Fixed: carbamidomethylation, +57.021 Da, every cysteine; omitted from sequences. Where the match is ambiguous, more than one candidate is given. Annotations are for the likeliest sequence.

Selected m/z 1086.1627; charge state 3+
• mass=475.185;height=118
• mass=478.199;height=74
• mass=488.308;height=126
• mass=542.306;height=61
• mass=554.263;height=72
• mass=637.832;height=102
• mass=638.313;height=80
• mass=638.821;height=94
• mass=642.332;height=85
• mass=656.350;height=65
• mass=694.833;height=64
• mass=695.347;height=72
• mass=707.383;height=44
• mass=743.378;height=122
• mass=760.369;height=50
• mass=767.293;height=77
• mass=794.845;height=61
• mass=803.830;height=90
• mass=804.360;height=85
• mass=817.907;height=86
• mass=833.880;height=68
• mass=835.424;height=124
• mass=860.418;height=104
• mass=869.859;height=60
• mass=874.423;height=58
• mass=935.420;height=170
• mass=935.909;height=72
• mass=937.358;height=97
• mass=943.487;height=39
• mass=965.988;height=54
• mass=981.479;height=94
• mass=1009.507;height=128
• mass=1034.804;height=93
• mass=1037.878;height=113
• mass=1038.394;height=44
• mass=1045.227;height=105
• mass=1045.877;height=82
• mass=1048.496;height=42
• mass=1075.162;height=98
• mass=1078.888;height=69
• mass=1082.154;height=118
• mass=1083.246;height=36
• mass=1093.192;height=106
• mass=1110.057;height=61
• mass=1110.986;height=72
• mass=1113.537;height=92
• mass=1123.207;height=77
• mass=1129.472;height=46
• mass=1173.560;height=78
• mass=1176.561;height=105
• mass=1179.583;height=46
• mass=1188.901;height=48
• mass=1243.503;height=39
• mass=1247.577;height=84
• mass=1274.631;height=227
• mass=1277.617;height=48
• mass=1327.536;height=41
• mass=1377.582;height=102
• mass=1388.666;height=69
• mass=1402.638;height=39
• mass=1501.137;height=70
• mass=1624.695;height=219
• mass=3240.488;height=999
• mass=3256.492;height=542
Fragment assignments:
mz,ion
488.308,y4
835.424,y7 +ESM
1274.631,y11
1388.666,y12 +N
694.833,y12^2+
860.418,y15^2+ +SMI
1110.057,y20^2+
478.199,b5
937.358,b11
1038.394,b12 +T
1327.536,b15 +AMS
1624.695,b18 +PLS
3256.492,precursor
Proposed peptides:
1. DGFSASGGSGNTAMSPLSMINPNDIESMDILK: 0.90
Modified residues: none; Elemental formula: C135H218N36O51S3; Precursor mass error: -2.2 ppm; Backbone bonds with an ion: 10 of 31; Protein's organism: Flavobacterium johnsoniae; Observed mass: 3255.466 Da

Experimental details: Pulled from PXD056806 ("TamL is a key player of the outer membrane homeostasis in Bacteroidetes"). Taxonomy: Flavobacterium johnsoniae. The study asks what the TamA-like lipoprotein TamL does in the Bacteroidota Flavobacterium johnsoniae, using an IPTG-controlled TamL depletion strain. Cells were grown with IPTG (TamL expressed) or without it (TamL depleted), and outer membrane fractions and outer membrane vesicles were compared by label-free proteomics, with lipidomics and pull-downs as further analyses. The sample: medium: CYE medium. For digestion, trypsin was used. For these measurements the instrument was timsTOF Pro.